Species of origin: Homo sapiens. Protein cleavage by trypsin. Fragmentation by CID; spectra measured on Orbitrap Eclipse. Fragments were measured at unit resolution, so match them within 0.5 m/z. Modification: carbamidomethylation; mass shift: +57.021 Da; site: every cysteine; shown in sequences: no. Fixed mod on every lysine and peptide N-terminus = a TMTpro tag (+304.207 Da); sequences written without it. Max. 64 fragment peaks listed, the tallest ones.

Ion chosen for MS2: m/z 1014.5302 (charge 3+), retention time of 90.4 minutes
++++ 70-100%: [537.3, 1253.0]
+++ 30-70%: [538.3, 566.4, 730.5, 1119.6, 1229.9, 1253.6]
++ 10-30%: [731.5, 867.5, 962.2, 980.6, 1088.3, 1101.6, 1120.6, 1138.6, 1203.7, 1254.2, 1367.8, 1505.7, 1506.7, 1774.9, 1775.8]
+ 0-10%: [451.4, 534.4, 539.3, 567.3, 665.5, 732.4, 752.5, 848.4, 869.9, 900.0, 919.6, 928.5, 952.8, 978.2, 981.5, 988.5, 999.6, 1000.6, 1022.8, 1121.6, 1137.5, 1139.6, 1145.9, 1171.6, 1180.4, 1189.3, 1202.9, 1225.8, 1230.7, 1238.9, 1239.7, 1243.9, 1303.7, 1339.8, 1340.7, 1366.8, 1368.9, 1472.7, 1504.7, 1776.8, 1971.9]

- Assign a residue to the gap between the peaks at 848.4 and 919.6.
  Gap 71.2: alanine (A), residue mass 71.0.

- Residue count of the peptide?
  It contains 24 residues.

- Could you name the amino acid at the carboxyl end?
  Lysine (K)

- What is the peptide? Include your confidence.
  VEEGEASLPSPAMTLSSAIDSVDK [very strong]

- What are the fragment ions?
  y1+ at 451.4, y2+ at 566.4, y3+ at 665.5, y4+ at 752.5, y5+ at 867.5, y6+ at 980.6, y8+ at 1138.6, y9+ at 1225.8, y14++ at 869.9, y16++ at 962.2, b5+ at 848.4, b6+ at 919.6, b8+ at 1119.6, b10+ at 1303.7, b16++ at 952.8, b19++ at 1088.3, b21++ at 1189.3, b22++ at 1238.9, b7-H2O+ at 988.5, b8-H2O+ at 1101.6, b15-H2O++ at 900.0, b18-H2O++ at 1022.8, b22-H2O++ at 1229.9, y2+ iso1 at 567.3, y8+ iso1 at 1139.6